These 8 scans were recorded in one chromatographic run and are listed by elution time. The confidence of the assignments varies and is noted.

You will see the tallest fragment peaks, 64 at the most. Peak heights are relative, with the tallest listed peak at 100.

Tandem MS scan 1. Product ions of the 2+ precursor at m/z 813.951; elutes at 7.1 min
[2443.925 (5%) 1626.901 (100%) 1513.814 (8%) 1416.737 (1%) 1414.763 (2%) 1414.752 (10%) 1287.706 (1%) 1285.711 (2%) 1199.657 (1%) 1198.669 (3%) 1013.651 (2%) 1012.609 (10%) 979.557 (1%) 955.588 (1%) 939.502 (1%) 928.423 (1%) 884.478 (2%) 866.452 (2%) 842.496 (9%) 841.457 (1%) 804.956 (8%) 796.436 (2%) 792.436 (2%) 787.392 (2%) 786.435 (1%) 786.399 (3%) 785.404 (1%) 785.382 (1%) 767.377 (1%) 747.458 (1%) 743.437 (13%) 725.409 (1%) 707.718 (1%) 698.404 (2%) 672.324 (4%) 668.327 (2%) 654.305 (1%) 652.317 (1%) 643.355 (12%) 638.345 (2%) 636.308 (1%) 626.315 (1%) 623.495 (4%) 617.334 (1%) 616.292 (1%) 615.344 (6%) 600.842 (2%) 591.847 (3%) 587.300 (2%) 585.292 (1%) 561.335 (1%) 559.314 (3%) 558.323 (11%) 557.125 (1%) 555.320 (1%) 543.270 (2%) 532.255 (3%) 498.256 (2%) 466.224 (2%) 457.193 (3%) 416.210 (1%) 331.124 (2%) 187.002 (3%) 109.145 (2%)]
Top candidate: LVESGEGLVK[+57.0215]PGGSLK (60%); else something unlisted (40%)
Peak labels:
[2443.925 (5%)[n/a] 1626.901 (100%)[prec] 1513.814 (8%)[y15] 1416.737 (1%)[n/a] 1414.763 (2%)[n/a] 1414.752 (10%)[y14] 1287.706 (1%)[n/a] 1285.711 (2%)[y13] 1199.657 (1%)[n/a] 1198.669 (3%)[y12] 1013.651 (2%)[n/a] 1012.609 (10%)[y10] 979.557 (1%)[n/a] 955.588 (1%)[y9] 939.502 (1%)[n/a] 928.423 (1%)[n/a] 884.478 (2%)[b9] 866.452 (2%)[b9-H2O] 842.496 (9%)[y8] 841.457 (1%)[n/a] 804.956 (8%)[prec-H2O++] 796.436 (2%)[n/a] 792.436 (2%)[n/a] 787.392 (2%)[n/a] 786.435 (1%)[n/a] 786.399 (3%)[n/a] 785.404 (1%)[b8] 785.382 (1%)[n/a] 767.377 (1%)[b8-H2O] 747.458 (1%)[n/a] 743.437 (13%)[y7] 725.409 (1%)[n/a] 707.718 (1%)[n/a] 698.404 (2%)[n/a] 672.324 (4%)[b7] 668.327 (2%)[n/a] 654.305 (1%)[b7-H2O] 652.317 (1%)[n/a] 643.355 (12%)[y13++] 638.345 (2%)[n/a] 636.308 (1%)[n/a] 626.315 (1%)[n/a] 623.495 (4%)[n/a] 617.334 (1%)[n/a] 616.292 (1%)[n/a] 615.344 (6%)[n/a] 600.842 (2%)[n/a] 591.847 (3%)[n/a] 587.300 (2%)[n/a] 585.292 (1%)[n/a] 561.335 (1%)[n/a] 559.314 (3%)[n/a] 558.323 (11%)[y6] 557.125 (1%)[n/a] 555.320 (1%)[n/a] 543.270 (2%)[n/a] 532.255 (3%)[n/a] 498.256 (2%)[n/a] 466.224 (2%)[n/a] 457.193 (3%)[n/a] 416.210 (1%)[n/a] 331.124 (2%)[int SGEG] 187.002 (3%)[n/a] 109.145 (2%)[n/a]]

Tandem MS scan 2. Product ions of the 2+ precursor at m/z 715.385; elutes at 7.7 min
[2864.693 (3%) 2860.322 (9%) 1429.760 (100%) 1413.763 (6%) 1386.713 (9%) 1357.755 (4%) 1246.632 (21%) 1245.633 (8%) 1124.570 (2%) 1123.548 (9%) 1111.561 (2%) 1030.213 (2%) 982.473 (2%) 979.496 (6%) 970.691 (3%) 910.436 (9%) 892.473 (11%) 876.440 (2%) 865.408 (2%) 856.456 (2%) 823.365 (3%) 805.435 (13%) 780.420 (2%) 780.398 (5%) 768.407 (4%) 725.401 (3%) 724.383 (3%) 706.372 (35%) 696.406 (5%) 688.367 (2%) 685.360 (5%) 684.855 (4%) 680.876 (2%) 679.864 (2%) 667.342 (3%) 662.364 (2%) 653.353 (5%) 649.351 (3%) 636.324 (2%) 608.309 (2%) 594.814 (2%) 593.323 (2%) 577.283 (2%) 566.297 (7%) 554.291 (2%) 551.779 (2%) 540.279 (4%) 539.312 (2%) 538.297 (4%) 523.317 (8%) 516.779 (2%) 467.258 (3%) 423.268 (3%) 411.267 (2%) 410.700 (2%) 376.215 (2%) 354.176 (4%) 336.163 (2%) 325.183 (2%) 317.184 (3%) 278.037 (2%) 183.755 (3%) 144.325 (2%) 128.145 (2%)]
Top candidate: no confident match

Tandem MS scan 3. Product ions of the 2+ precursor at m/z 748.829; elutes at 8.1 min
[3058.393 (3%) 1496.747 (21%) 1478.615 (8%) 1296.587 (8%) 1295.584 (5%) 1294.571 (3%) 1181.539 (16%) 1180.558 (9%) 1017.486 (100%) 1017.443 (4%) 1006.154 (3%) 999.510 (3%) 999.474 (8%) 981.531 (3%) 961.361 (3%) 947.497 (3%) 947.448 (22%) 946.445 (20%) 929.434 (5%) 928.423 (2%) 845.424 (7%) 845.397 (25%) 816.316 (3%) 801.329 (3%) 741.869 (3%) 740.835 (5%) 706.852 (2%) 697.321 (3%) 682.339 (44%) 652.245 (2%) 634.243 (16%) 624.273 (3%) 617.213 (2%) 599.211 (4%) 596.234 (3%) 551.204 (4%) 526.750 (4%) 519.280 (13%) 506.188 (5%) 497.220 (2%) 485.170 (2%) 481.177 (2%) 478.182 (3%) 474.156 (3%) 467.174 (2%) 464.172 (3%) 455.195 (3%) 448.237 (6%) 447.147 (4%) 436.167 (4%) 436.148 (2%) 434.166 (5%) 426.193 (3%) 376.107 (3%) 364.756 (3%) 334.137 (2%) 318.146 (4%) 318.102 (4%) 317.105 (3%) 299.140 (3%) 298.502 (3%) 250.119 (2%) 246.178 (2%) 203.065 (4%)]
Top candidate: SN[+0.9840]NYATYYADSVK (85%); else SNN[+0.9840]YATYYADSVK (10%)
Same sequence; the site is what is uncertain.
Calculated mass: 1495.6467 Da | Matched intensity: 62%
Peak labels for the first candidate:
[3058.393 (3%)[n/a] 1496.747 (21%)[n/a] 1478.615 (8%)[n/a] 1296.587 (8%)[n/a] 1295.584 (5%)[n/a] 1294.571 (3%)[y11] 1181.539 (16%)[n/a] 1180.558 (9%)[y10] 1017.486 (100%)[y9] 1017.443 (4%)[n/a] 1006.154 (3%)[n/a] 999.510 (3%)[n/a] 999.474 (8%)[y9-H2O] 981.531 (3%)[n/a] 961.361 (3%)[b8-NH3] 947.497 (3%)[n/a] 947.448 (22%)[y8 iso1] 946.445 (20%)[y8] 929.434 (5%)[y8-NH3] 928.423 (2%)[y8-H2O] 845.424 (7%)[n/a] 845.397 (25%)[y7] 816.316 (3%)[n/a] 801.329 (3%)[n/a] 741.869 (3%)[n/a] 740.835 (5%)[n/a] 706.852 (2%)[n/a] 697.321 (3%)[n/a] 682.339 (44%)[y6] 652.245 (2%)[b6] 634.243 (16%)[b6-H2O] 624.273 (3%)[n/a] 617.213 (2%)[n/a] 599.211 (4%)[n/a] 596.234 (3%)[n/a] 551.204 (4%)[b5] 526.750 (4%)[n/a] 519.280 (13%)[y5] 506.188 (5%)[n/a] 497.220 (2%)[n/a] 485.170 (2%)[n/a] 481.177 (2%)[n/a] 478.182 (3%)[n/a] 474.156 (3%)[n/a] 467.174 (2%)[n/a] 464.172 (3%)[int N[+0.9840]NYA] 455.195 (3%)[n/a] 448.237 (6%)[y4] 447.147 (4%)[n/a] 436.167 (4%)[n/a] 436.148 (2%)[n/a] 434.166 (5%)[n/a] 426.193 (3%)[n/a] 376.107 (3%)[n/a] 364.756 (3%)[n/a] 334.137 (2%)[n/a] 318.146 (4%)[n/a] 318.102 (4%)[n/a] 317.105 (3%)[b3] 299.140 (3%)[n/a] 298.502 (3%)[n/a] 250.119 (2%)[n/a] 246.178 (2%)[y2] 203.065 (4%)[b2]]

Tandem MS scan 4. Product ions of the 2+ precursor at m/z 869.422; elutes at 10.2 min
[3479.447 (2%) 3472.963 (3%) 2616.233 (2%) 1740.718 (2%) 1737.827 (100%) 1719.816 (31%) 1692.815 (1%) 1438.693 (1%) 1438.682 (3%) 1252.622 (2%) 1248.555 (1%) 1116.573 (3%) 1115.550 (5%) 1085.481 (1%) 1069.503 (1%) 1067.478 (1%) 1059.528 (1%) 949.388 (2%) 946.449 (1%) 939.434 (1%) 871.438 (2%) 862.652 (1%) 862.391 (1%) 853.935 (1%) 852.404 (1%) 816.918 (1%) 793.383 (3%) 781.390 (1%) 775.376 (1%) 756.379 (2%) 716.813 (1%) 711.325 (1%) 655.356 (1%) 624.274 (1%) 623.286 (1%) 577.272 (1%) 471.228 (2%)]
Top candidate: [+57.0215]-ELGEHGLYEYTELK (25%); else E[+57.0215]LGEHGLYEYTELK (5%); else something unlisted (70%)
Same sequence; the site is what is uncertain.
Peak labels for the first candidate:
[3479.447 (2%)[n/a] 3472.963 (3%)[n/a] 2616.233 (2%)[n/a] 1740.718 (2%)[n/a] 1737.827 (100%)[prec] 1719.816 (31%)[n/a] 1692.815 (1%)[n/a] 1438.693 (1%)[n/a] 1438.682 (3%)[y12] 1252.622 (2%)[y10] 1248.555 (1%)[b10] 1116.573 (3%)[n/a] 1115.550 (5%)[y9] 1085.481 (1%)[b9] 1069.503 (1%)[n/a] 1067.478 (1%)[b9-H2O] 1059.528 (1%)[n/a] 949.388 (2%)[n/a] 946.449 (1%)[n/a] 939.434 (1%)[n/a] 871.438 (2%)[n/a] 862.652 (1%)[n/a] 862.391 (1%)[n/a] 853.935 (1%)[n/a] 852.404 (1%)[n/a] 816.918 (1%)[n/a] 793.383 (3%)[b7] 781.390 (1%)[n/a] 775.376 (1%)[b7-H2O] 756.379 (2%)[n/a] 716.813 (1%)[n/a] 711.325 (1%)[y12-NH3++] 655.356 (1%)[n/a] 624.274 (1%)[n/a] 623.286 (1%)[b5] 577.272 (1%)[n/a] 471.228 (2%)[n/a]]

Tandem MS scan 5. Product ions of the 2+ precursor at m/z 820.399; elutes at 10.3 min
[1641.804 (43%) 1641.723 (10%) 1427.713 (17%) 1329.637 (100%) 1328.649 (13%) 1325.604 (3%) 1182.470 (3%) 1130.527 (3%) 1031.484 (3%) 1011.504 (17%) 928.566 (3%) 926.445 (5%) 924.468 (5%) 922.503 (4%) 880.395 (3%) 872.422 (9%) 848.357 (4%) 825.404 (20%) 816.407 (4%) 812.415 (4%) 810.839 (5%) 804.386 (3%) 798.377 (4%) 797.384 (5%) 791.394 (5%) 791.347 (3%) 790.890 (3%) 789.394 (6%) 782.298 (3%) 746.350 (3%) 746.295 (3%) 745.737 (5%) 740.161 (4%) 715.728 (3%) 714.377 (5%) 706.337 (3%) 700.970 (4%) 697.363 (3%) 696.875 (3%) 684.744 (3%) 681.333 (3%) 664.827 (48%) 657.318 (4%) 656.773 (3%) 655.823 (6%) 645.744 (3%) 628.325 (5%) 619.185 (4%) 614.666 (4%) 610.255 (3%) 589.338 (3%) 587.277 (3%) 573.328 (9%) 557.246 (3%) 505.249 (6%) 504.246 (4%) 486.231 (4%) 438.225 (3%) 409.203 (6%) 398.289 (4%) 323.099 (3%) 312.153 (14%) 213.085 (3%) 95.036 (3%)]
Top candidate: DPVPGYSVPAAEHSTI (90%)
Calculated mass: 1638.7890 Da | Matched intensity: 33% | Protein's organism: Mus musculus | Cleavage: one end was not made by the enzyme
Peak labels:
[1641.804 (43%)[n/a] 1641.723 (10%)[n/a] 1427.713 (17%)[y14] 1329.637 (100%)[n/a] 1328.649 (13%)[y13] 1325.604 (3%)[n/a] 1182.470 (3%)[n/a] 1130.527 (3%)[n/a] 1031.484 (3%)[n/a] 1011.504 (17%)[y10] 928.566 (3%)[n/a] 926.445 (5%)[n/a] 924.468 (5%)[y9] 922.503 (4%)[n/a] 880.395 (3%)[n/a] 872.422 (9%)[n/a] 848.357 (4%)[n/a] 825.404 (20%)[y8] 816.407 (4%)[n/a] 812.415 (4%)[n/a] 810.839 (5%)[n/a] 804.386 (3%)[n/a] 798.377 (4%)[n/a] 797.384 (5%)[b8-H2O] 791.394 (5%)[n/a] 791.347 (3%)[n/a] 790.890 (3%)[n/a] 789.394 (6%)[n/a] 782.298 (3%)[n/a] 746.350 (3%)[n/a] 746.295 (3%)[n/a] 745.737 (5%)[n/a] 740.161 (4%)[n/a] 715.728 (3%)[n/a] 714.377 (5%)[n/a] 706.337 (3%)[n/a] 700.970 (4%)[n/a] 697.363 (3%)[n/a] 696.875 (3%)[n/a] 684.744 (3%)[n/a] 681.333 (3%)[n/a] 664.827 (48%)[y13++] 657.318 (4%)[y6] 656.773 (3%)[n/a] 655.823 (6%)[y13-H2O++] 645.744 (3%)[n/a] 628.325 (5%)[n/a] 619.185 (4%)[n/a] 614.666 (4%)[n/a] 610.255 (3%)[n/a] 589.338 (3%)[n/a] 587.277 (3%)[n/a] 573.328 (9%)[n/a] 557.246 (3%)[n/a] 505.249 (6%)[n/a] 504.246 (4%)[int PGYSV] 486.231 (4%)[n/a] 438.225 (3%)[n/a] 409.203 (6%)[b4] 398.289 (4%)[n/a] 323.099 (3%)[n/a] 312.153 (14%)[b3] 213.085 (3%)[b2] 95.036 (3%)[n/a]]

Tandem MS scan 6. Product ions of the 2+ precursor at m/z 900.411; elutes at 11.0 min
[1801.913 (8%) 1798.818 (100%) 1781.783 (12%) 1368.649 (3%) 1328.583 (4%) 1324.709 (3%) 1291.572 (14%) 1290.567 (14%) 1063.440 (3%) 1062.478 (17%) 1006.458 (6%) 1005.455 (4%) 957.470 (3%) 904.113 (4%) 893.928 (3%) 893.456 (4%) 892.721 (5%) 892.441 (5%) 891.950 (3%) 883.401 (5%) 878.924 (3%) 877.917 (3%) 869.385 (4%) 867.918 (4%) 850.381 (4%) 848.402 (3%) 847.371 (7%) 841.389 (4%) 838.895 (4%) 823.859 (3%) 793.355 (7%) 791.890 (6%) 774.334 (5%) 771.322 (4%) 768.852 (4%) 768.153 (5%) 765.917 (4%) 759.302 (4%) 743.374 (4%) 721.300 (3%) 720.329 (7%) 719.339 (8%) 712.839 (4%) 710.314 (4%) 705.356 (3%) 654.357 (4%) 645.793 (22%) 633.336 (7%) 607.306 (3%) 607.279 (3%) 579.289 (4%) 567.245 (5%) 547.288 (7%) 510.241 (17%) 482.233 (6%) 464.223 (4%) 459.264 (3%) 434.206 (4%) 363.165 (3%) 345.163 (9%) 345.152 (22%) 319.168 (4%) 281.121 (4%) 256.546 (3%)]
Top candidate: [+57.0215]-GTFFPMGDEGASSQVGR (35%); else something unlisted (65%)
Peak labels:
[1801.913 (8%)[n/a] 1798.818 (100%)[n/a] 1781.783 (12%)[n/a] 1368.649 (3%)[n/a] 1328.583 (4%)[n/a] 1324.709 (3%)[n/a] 1291.572 (14%)[y13 iso1] 1290.567 (14%)[y13] 1063.440 (3%)[n/a] 1062.478 (17%)[y11] 1006.458 (6%)[n/a] 1005.455 (4%)[y10] 957.470 (3%)[n/a] 904.113 (4%)[n/a] 893.928 (3%)[n/a] 893.456 (4%)[n/a] 892.721 (5%)[n/a] 892.441 (5%)[n/a] 891.950 (3%)[n/a] 883.401 (5%)[n/a] 878.924 (3%)[n/a] 877.917 (3%)[n/a] 869.385 (4%)[n/a] 867.918 (4%)[n/a] 850.381 (4%)[n/a] 848.402 (3%)[n/a] 847.371 (7%)[n/a] 841.389 (4%)[n/a] 838.895 (4%)[n/a] 823.859 (3%)[n/a] 793.355 (7%)[n/a] 791.890 (6%)[n/a] 774.334 (5%)[n/a] 771.322 (4%)[n/a] 768.852 (4%)[n/a] 768.153 (5%)[n/a] 765.917 (4%)[n/a] 759.302 (4%)[n/a] 743.374 (4%)[y8-H2O] 721.300 (3%)[n/a] 720.329 (7%)[b6-H2O] 719.339 (8%)[n/a] 712.839 (4%)[n/a] 710.314 (4%)[y14-H2O++] 705.356 (3%)[n/a] 654.357 (4%)[n/a] 645.793 (22%)[y13++] 633.336 (7%)[y6] 607.306 (3%)[n/a] 607.279 (3%)[b5] 579.289 (4%)[a5] 567.245 (5%)[n/a] 547.288 (7%)[n/a] 510.241 (17%)[b4] 482.233 (6%)[n/a] 464.223 (4%)[n/a] 459.264 (3%)[y4] 434.206 (4%)[n/a] 363.165 (3%)[b3] 345.163 (9%)[n/a] 345.152 (22%)[b3-H2O] 319.168 (4%)[n/a] 281.121 (4%)[n/a] 256.546 (3%)[n/a]]

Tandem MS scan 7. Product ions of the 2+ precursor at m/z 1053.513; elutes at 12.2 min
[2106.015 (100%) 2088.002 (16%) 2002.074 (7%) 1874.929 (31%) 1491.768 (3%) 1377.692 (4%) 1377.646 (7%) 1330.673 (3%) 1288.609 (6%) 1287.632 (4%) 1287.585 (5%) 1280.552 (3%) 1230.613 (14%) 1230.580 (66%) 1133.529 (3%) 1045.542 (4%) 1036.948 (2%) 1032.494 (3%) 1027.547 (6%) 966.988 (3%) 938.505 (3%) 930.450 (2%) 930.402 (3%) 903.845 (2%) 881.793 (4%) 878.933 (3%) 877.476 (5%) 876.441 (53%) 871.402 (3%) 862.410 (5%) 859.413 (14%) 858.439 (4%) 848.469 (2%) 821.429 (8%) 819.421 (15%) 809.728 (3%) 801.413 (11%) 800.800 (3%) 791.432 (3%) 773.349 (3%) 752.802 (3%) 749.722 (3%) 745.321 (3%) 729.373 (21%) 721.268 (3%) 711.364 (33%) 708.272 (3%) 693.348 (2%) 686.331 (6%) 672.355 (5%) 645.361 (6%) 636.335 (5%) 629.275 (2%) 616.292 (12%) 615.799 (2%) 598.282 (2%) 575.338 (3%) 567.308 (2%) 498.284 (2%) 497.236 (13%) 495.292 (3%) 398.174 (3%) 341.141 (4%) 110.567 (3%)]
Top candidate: [+57.0215]-SSPSVTLFPPSSEELETNK (40%); else something unlisted (60%)
Peak labels:
[2106.015 (100%)[prec] 2088.002 (16%)[n/a] 2002.074 (7%)[n/a] 1874.929 (31%)[y17] 1491.768 (3%)[n/a] 1377.692 (4%)[n/a] 1377.646 (7%)[y12] 1330.673 (3%)[n/a] 1288.609 (6%)[n/a] 1287.632 (4%)[n/a] 1287.585 (5%)[n/a] 1280.552 (3%)[n/a] 1230.613 (14%)[n/a] 1230.580 (66%)[y11] 1133.529 (3%)[y10] 1045.542 (4%)[n/a] 1036.948 (2%)[n/a] 1032.494 (3%)[n/a] 1027.547 (6%)[n/a] 966.988 (3%)[n/a] 938.505 (3%)[n/a] 930.450 (2%)[n/a] 930.402 (3%)[n/a] 903.845 (2%)[n/a] 881.793 (4%)[n/a] 878.933 (3%)[n/a] 877.476 (5%)[n/a] 876.441 (53%)[b8] 871.402 (3%)[n/a] 862.410 (5%)[y7] 859.413 (14%)[n/a] 858.439 (4%)[b8-H2O] 848.469 (2%)[n/a] 821.429 (8%)[n/a] 819.421 (15%)[n/a] 809.728 (3%)[n/a] 801.413 (11%)[n/a] 800.800 (3%)[n/a] 791.432 (3%)[n/a] 773.349 (3%)[n/a] 752.802 (3%)[n/a] 749.722 (3%)[n/a] 745.321 (3%)[n/a] 729.373 (21%)[b7] 721.268 (3%)[n/a] 711.364 (33%)[b7-H2O] 708.272 (3%)[n/a] 693.348 (2%)[n/a] 686.331 (6%)[n/a] 672.355 (5%)[n/a] 645.361 (6%)[int PSVTLF] 636.335 (5%)[n/a] 629.275 (2%)[n/a] 616.292 (12%)[b6] 615.799 (2%)[y11++] 598.282 (2%)[b6-H2O] 575.338 (3%)[n/a] 567.308 (2%)[n/a] 498.284 (2%)[n/a] 497.236 (13%)[b5-H2O] 495.292 (3%)[n/a] 398.174 (3%)[n/a] 341.141 (4%)[n/a] 110.567 (3%)[n/a]]

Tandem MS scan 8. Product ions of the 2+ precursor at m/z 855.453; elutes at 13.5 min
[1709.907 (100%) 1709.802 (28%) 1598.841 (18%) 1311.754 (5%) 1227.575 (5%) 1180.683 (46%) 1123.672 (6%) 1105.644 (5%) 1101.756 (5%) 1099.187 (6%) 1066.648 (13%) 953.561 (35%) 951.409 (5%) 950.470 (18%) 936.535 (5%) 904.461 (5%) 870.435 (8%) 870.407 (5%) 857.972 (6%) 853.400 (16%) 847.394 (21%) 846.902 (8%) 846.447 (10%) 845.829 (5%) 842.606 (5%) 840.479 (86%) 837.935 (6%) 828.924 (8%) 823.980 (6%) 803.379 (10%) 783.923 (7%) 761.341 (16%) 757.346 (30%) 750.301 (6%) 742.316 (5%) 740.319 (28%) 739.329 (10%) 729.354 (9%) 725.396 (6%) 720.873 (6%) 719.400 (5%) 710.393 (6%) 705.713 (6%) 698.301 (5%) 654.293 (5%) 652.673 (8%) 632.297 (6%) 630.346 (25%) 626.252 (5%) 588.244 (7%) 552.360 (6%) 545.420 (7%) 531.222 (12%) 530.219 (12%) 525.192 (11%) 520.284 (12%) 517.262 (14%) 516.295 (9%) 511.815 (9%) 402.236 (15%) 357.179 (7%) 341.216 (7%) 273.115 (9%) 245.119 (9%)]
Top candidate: [+57.0215]-SQQEGGILPLLDSPAK (30%); else something unlisted (70%)
Peak labels:
[1709.907 (100%)[prec] 1709.802 (28%)[n/a] 1598.841 (18%)[n/a] 1311.754 (5%)[n/a] 1227.575 (5%)[n/a] 1180.683 (46%)[y12] 1123.672 (6%)[y11] 1105.644 (5%)[y11-H2O] 1101.756 (5%)[n/a] 1099.187 (6%)[n/a] 1066.648 (13%)[y10] 953.561 (35%)[y9] 951.409 (5%)[n/a] 950.470 (18%)[b9-NH3] 936.535 (5%)[y9-NH3] 904.461 (5%)[n/a] 870.435 (8%)[b8] 870.407 (5%)[n/a] 857.972 (6%)[n/a] 853.400 (16%)[b8-NH3] 847.394 (21%)[n/a] 846.902 (8%)[n/a] 846.447 (10%)[prec-H2O++] 845.829 (5%)[n/a] 842.606 (5%)[n/a] 840.479 (86%)[y8] 837.935 (6%)[n/a] 828.924 (8%)[n/a] 823.980 (6%)[n/a] 803.379 (10%)[n/a] 783.923 (7%)[n/a] 761.341 (16%)[n/a] 757.346 (30%)[b7] 750.301 (6%)[n/a] 742.316 (5%)[n/a] 740.319 (28%)[b7-NH3] 739.329 (10%)[b7-H2O] 729.354 (9%)[a7] 725.396 (6%)[n/a] 720.873 (6%)[n/a] 719.400 (5%)[y14++] 710.393 (6%)[y14-H2O++] 705.713 (6%)[n/a] 698.301 (5%)[n/a] 654.293 (5%)[n/a] 652.673 (8%)[n/a] 632.297 (6%)[n/a] 630.346 (25%)[y6] 626.252 (5%)[b6-H2O] 588.244 (7%)[n/a] 552.360 (6%)[n/a] 545.420 (7%)[n/a] 531.222 (12%)[n/a] 530.219 (12%)[b4] 525.192 (11%)[n/a] 520.284 (12%)[n/a] 517.262 (14%)[y5] 516.295 (9%)[n/a] 511.815 (9%)[n/a] 402.236 (15%)[y4] 357.179 (7%)[int EGGI] 341.216 (7%)[int GGIL] 273.115 (9%)[b2] 245.119 (9%)[n/a]]

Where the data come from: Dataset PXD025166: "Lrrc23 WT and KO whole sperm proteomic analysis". The sample material stems from Mus musculus. Proteins were proteolysed with trypsin. Analysis was carried out on timsTOF Pro.